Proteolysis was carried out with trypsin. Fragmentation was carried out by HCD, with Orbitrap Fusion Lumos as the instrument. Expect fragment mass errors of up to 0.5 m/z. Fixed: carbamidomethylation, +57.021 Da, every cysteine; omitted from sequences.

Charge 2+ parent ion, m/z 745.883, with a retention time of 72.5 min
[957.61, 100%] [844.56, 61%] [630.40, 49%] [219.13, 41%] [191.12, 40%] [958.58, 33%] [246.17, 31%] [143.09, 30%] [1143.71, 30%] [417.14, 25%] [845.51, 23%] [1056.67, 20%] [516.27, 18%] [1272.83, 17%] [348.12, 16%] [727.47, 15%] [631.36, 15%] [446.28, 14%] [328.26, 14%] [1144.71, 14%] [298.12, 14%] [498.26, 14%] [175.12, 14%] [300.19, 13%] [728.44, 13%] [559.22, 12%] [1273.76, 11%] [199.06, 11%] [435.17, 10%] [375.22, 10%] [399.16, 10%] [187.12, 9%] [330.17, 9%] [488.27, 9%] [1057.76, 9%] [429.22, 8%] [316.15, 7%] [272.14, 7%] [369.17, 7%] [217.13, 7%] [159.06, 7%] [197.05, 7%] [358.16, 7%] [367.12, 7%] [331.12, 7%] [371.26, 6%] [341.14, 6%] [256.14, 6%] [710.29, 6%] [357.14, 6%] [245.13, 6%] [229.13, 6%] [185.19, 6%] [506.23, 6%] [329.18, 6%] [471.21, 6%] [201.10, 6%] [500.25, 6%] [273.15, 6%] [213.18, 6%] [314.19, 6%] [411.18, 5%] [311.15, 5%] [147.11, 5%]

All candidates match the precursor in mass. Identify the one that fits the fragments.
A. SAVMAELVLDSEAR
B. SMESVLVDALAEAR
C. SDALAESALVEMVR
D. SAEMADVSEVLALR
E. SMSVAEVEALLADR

Answer B: SMESVLVDALAEAR. For the b and y ions, the match counts are 5 for A, 14 for B, 2 for C, 2 for D and 3 for E.

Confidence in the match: 0.99
What each peak is:
mz,ion
957.61,y9
844.56,y8
630.40,y6
219.13,b2
191.12,a2
958.58,y9 13C
246.17,y2
1143.71,y11
417.14,b4-H2O
845.51,y8 13C
1056.67,y10
516.27,b5-H2O
1272.83,y12
348.12,b3
727.47,y7-H2O
631.36,y6 13C
446.28,y4
1144.71,y11 13C
175.12,y1
559.22,y5
1273.76,y12 13C
435.17,b4
375.22,y3
330.17,b3-H2O
1057.76,y10 13C
429.22,y4-NH3
358.16,y3-NH3
357.14,y3-H2O
229.13,y2-NH3
506.23,a5
201.10,b2-H2O